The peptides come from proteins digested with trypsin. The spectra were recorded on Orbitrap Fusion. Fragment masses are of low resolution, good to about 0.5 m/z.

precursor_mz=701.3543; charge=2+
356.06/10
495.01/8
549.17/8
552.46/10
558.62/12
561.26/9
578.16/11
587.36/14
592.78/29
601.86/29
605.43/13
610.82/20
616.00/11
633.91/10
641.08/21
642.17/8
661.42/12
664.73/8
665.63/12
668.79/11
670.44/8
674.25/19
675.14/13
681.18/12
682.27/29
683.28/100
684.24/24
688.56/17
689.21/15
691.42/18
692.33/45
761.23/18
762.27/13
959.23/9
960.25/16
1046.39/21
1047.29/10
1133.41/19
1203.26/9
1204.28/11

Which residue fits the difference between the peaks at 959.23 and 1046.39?
Subtraction gives 87.16, which matches the residue mass of serine (S) (87.03).

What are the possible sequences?
VVTLHPNPTSSSY
Probability correct: 0.99

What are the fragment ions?
- 356.06: y(3)
- 641.08: y(6)
- 495.01: y(9)++
- 1203.26: y(11)
- 761.23: b(7)
- 959.23: b(9)
- 1046.39: b(10)
- 1133.41: b(11)
- 610.82: b(12)++
- 692.33: precursor-H2O++
- 642.17: y(6) isotope
- 1047.29: b(10) isotope

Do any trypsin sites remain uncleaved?
The peptide contains none.

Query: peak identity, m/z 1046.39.
m/z 1046.39 is due to b(10), that is, the first 10 residues (VVTLHPNPTS), charge 1+.